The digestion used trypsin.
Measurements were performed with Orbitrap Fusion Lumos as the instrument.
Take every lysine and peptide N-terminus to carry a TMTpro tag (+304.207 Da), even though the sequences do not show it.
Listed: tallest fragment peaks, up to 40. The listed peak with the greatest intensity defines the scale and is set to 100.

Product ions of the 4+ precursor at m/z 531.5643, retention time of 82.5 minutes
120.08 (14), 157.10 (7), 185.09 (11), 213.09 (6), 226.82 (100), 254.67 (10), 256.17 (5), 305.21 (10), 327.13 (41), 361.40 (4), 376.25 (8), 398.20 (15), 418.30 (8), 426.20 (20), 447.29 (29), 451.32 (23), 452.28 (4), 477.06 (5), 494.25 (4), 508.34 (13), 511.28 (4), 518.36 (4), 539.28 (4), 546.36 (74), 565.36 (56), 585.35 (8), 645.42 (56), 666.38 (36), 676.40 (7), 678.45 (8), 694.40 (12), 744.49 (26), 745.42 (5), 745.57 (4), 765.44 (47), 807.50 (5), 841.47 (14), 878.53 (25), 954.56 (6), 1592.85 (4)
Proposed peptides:
1. AAVVVPDNVLFEGGK, 0.99
Modifications: only the fixed ones
Elemental formula: C85[13C]14H161N19[15N]4O27
Calculated mass: 2122.2283 Da
Explained intensity: 60%
Cleavages seen: 11 of 14
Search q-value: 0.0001
Measured neutral mass: 2122.228 Da
Order not shown by the fragments: P6-V9
Assignments:
m/z 546.36: b3
m/z 565.36: y3
m/z 645.42: b4
m/z 327.13: int(PDN)
m/z 447.29: b2
m/z 744.49: b5
m/z 451.32: y1
m/z 426.20: int(VPDN)
m/z 841.47: y5
m/z 120.08: imm F
m/z 508.34: y2
m/z 694.40: y4
m/z 185.09: int(PD-28)
m/z 305.21: tag ion
m/z 254.67: y2^2
m/z 376.25: b1
m/z 676.40: y4-18
m/z 213.09: int(PD)
m/z 954.56: y6
m/z 518.36: a3
m/z 539.28: int(PDNVL)